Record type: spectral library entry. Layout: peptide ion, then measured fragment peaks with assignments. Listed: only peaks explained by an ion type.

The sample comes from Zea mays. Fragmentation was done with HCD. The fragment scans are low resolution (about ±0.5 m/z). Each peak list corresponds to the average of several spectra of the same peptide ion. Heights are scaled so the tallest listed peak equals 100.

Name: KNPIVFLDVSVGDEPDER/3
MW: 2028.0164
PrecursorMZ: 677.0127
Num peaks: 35
175.15 15 y1
243.14 6 b2
304.24 48 y2
419.37 4 y3
453.29 8 b4
464.37 6 b8^2
499.33 8 y4-NH3
516.33 30 y4
517.32 8 y4 isotope
535.35 8 b5-NH3
552.41 24 b5
553.47 6 b5 isotope
645.37 39 y5
646.36 9 y5 isotope
682.52 5 b6-NH3
699.54 24 b6
700.57 5 b6 isotope
760.41 19 y6
761.45 7 y6 isotope
799.45 7 y7-H2O
812.55 14 b7
813.56 5 b7 isotope
817.41 100 y7
818.43 24 y7 isotope
916.46 23 y8
917.49 7 y8 isotope
927.60 40 b8
928.62 19 b8 isotope
1003.47 32 y9
1004.49 9 y9 isotope
1026.71 6 b9
1095.77 17 b10-H2O
1096.74 8 b10-H2O isotope
1113.65 6 b10
1217.62 5 y11
Match confidence: 99%

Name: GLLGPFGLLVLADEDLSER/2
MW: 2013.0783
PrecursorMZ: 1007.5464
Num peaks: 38
143.12 11 a2
171.14 10 b2
175.14 18 y1
284.22 11 b3
341.32 9 b4
391.24 10 y3
504.37 39 y4
557.39 22 a6
585.43 25 b6
614.46 13 a7
619.37 13 y5
624.45 13 b7-H2O
642.44 10 b7
727.51 13 a8
737.52 16 b8-H2O
748.46 31 y6
749.56 12 y6 isotope
755.54 13 b8
837.67 11 y15^2
863.49 33 y7
864.52 12 y7 isotope
868.65 10 b9
934.51 68 y8
935.50 34 y8 isotope
1047.63 100 y9
1048.61 51 y9 isotope
1146.66 95 y10
1147.68 56 y10 isotope
1259.71 89 y11
1260.68 48 y11 isotope
1372.82 23 y12
1373.84 18 y12 isotope
1429.85 38 y13
1430.86 35 y13 isotope
1673.99 18 y15
1674.99 16 y15 isotope
1731.02 11 y16
1732.03 12 y16 isotope
Match confidence: 99%

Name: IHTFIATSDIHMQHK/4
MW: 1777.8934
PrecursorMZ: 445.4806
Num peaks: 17
110.26 40 imm H
120.21 100 imm F
147.13 7 y1
223.17 10 a2
251.15 28 b2
266.12 7 y2-H2O
267.10 8 y2-NH3
284.08 8 y2
334.13 12 b3-H2O
352.16 17 b3
481.20 12 b4-H2O
498.41 10 y8^2
499.24 12 b4
543.16 8 y4
548.82 8 y9^2
680.24 22 y5
681.28 9 y5 isotope
Match confidence: 99%

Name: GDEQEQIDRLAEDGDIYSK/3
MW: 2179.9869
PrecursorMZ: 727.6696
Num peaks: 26
145.08 13 a2
147.17 34 y1
173.15 42 b2
216.18 15 y2-H2O
234.27 53 y2
284.20 14 b3-H2O
302.20 18 b3
397.28 50 y3
510.41 38 y4
559.39 13 b5
633.97 22 y11^2
682.50 47 y6
683.47 17 y6 isotope
691.60 57 y12^2
748.12 62 y13^2
797.47 36 y7
798.50 14 y7 isotope
812.19 78 y14^2
876.69 100 y15^2
908.46 13 y8-H2O
926.51 46 y8
927.53 18 y8 isotope
940.72 36 y16^2
997.52 33 y9
998.56 13 y9 isotope
1071.56 17 b9
Match confidence: 99%

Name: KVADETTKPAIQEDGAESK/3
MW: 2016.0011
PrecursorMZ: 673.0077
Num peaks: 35
129.13 100 y1-H2O
147.09 12 y1
216.17 9 y2-H2O
228.16 6 b2
234.06 31 y2
299.10 6 b3
345.07 10 y3-H2O
363.13 5 y3
373.07 6 b7^2
414.06 7 b4
491.16 23 y5
492.33 5 y5 isotope
563.85 10 y11-H2O^2
572.80 18 y11^2
606.23 10 y6
636.86 9 y12^2
667.33 18 p-H2O^3
727.28 5 b7-H2O
735.25 13 y7
745.35 9 b7
802.41 7 y15^2
846.28 14 y8-NH3
859.95 6 y16^2
863.38 14 y8
864.41 10 y8 isotope
873.42 12 b8
874.47 6 b8 isotope
892.64 8 b17^2
895.55 38 y17^2
945.02 24 y18^2
976.42 14 y9
977.33 6 y9 isotope
1047.40 5 y10
1144.51 51 y11
1145.49 24 y11 isotope
Match confidence: 99%